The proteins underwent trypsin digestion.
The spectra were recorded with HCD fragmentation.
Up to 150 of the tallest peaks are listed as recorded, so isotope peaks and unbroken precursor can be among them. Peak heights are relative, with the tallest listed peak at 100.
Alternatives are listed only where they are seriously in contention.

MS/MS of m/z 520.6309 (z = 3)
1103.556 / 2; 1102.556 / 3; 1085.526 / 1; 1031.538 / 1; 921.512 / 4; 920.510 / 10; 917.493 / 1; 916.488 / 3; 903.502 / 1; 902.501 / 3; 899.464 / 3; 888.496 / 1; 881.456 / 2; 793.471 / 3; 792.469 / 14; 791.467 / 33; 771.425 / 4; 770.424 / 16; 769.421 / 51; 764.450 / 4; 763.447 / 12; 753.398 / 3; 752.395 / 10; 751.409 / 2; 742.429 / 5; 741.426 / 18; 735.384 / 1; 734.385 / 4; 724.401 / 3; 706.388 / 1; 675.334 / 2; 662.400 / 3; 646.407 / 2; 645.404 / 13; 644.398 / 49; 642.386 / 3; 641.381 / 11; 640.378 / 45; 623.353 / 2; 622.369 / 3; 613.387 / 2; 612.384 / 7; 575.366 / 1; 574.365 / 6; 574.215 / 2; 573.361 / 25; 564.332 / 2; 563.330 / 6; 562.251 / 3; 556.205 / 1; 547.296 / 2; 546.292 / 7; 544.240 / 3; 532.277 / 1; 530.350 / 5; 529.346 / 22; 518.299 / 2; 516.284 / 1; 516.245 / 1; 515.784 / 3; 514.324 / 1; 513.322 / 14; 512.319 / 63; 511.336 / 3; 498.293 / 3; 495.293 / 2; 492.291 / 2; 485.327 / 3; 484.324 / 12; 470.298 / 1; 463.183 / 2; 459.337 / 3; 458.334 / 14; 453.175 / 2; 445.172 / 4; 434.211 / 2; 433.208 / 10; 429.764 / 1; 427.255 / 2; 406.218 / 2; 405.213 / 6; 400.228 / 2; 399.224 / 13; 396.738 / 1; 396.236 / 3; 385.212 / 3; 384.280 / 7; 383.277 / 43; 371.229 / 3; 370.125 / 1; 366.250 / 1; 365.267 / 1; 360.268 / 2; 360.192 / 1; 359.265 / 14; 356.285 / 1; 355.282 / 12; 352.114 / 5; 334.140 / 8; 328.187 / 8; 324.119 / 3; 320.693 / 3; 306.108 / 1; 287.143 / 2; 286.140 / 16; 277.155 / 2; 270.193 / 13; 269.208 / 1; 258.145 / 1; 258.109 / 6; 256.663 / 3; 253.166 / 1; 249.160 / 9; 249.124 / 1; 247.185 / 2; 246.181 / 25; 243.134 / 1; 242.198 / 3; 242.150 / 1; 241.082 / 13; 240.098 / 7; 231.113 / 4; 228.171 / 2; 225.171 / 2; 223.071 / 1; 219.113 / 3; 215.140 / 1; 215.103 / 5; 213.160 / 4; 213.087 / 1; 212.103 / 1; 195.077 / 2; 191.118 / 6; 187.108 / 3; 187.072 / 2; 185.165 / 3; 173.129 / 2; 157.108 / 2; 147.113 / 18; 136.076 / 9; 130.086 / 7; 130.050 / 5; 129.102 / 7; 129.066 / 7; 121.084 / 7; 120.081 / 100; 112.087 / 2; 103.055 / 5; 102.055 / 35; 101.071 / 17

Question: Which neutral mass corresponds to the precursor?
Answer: 1558.871 Da; that is (m/z − 1.00728) times 3.

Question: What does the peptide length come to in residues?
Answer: Residues: 13.

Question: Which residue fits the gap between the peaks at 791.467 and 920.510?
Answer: For a gap of 129.043, the match is glutamate (E), with residue mass 129.043.

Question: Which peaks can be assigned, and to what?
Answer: y1 = 147.113, y2 = 246.181, y3 = 359.265, y4 = 458.334, y5 = 573.361, y6 = 644.398, y7 = 791.467, y7 2+ = 396.236, y8 = 920.510, b2 = 270.193, b3 = 383.277, b4 = 512.319, b4 2+ = 256.663, b5 = 640.378, b5 2+ = 320.693, b6 = 769.421, b6 2+ = 385.212, b7 = 916.488, b9 = 1102.556, y1-H2O = 129.102, y1-NH3 = 130.086, y2-H2O = 228.171, y8-H2O = 902.501, y9-NH3 = 1031.538, y9-H2O 2+ = 515.784, b2-NH3 = 253.166, b3-H2O = 365.267, b3-NH3 = 366.250, b4-NH3 = 495.293, b5-H2O = 622.369, b5-NH3 = 623.353, b6-H2O = 751.409, b6-NH3 = 752.395, b7-NH3 = 899.464, b9-NH3 = 1085.526, a2 = 242.198, a3 = 355.282, a4 = 484.324, a5 = 612.384, a6 = 741.426, a7 = 888.496, internal-VI-CO = 185.165, internal-AD = 187.072, internal-DV-CO = 187.108, internal-FA-CO = 191.118, internal-VI = 213.160, internal-DV = 215.103, internal-LE-CO = 215.140, internal-FA = 219.113, internal-EQ-H2O = 240.098, internal-LE = 243.134, internal-EQ = 258.109, internal-ADV = 286.140, internal-DVI = 328.187, internal-FAD = 334.140, internal-ADVI = 399.224, internal-DVIV = 427.255, internal-FADV = 433.208, internal-EFAD = 463.183, Imm-Q = 101.071, Imm-E = 102.055, Imm-R-NH3 = 112.087, Imm-F = 120.081, Imm-F isotope = 121.084, y2 isotope = 247.185, internal-ADV isotope = 287.143, a3 isotope = 356.285, y3 isotope = 360.268, b3 isotope = 384.280, y7 2+ isotope = 396.738, internal-ADVI isotope = 400.228, internal-FADV isotope = 434.211, y4 isotope = 459.337, a4 isotope = 485.327, b4 isotope = 513.322, b4 2nd isotope = 514.324, y9-H2O 2+ isotope = 516.284, y5 isotope = 574.365, y5 2nd isotope = 575.366, a5 isotope = 613.387, b5 isotope = 641.381, b5 2nd isotope = 642.386, y6 isotope = 645.404, y6 2nd isotope = 646.407, a6 isotope = 742.429, b6-NH3 isotope = 753.398, b6 isotope = 770.424, b6 2nd isotope = 771.425, y7 isotope = 792.469, y7 2nd isotope = 793.471, y8-H2O isotope = 903.502, b7 isotope = 917.493, y8 isotope = 921.512, b9 isotope = 1103.556

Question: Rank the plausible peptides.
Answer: {"RLLEQEFADVIVK": "99%"}